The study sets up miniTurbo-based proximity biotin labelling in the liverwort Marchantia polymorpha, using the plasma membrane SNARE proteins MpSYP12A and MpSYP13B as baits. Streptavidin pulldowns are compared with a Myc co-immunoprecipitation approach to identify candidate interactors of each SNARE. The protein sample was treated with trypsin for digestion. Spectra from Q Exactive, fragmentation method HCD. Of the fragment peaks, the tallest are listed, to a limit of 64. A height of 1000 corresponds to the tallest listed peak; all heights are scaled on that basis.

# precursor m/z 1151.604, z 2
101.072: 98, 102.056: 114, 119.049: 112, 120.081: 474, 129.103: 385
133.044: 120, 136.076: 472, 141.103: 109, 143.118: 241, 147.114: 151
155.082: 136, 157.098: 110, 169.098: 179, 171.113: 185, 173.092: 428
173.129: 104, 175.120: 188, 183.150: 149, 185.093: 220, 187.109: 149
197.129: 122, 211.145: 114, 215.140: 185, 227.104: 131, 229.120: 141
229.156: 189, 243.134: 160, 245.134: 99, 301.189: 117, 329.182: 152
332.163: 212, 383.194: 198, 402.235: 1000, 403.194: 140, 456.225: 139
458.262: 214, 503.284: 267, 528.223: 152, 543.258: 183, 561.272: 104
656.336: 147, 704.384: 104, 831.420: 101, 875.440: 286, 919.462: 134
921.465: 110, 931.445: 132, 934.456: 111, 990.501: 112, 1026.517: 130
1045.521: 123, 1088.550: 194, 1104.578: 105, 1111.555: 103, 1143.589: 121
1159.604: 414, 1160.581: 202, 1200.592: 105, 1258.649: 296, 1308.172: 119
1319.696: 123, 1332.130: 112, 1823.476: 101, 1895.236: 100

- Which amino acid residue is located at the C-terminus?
  Lysine (K)

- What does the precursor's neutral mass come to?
  It comes to 2301.193 Da, via (m/z − 1.00728) × 2.

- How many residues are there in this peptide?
  A total of 23 residues.

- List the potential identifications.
  SPFAGTIEQIVANVGDTVTPGTK
Probability correct: 0.99

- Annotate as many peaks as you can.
  147.114	y1
402.235	y4
503.284	y5
875.440	y9
1088.550	y11
1159.604	y12
1258.649	y13
185.093	b2
332.163	b3
403.194	b4
561.272	b6
931.445	b9
1143.589	b11
129.103	y1-18
543.258	b6-18
656.336	b7-18
1026.517	b10-18
157.098	a2
101.072	immonium Q
102.056	immonium E
120.081	immonium F

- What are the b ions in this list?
  b2, b3, b4, b6, b9 and b11.

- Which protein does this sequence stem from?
  dihydrolipoyllysine-residue succinyltransferase (AXG93_3426s1290, A0A176VF59), residues 145 to 167; number of other genes with the same peptide: 1.

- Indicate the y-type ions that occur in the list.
  y1, y4, y5, y9, y11, y12 and y13.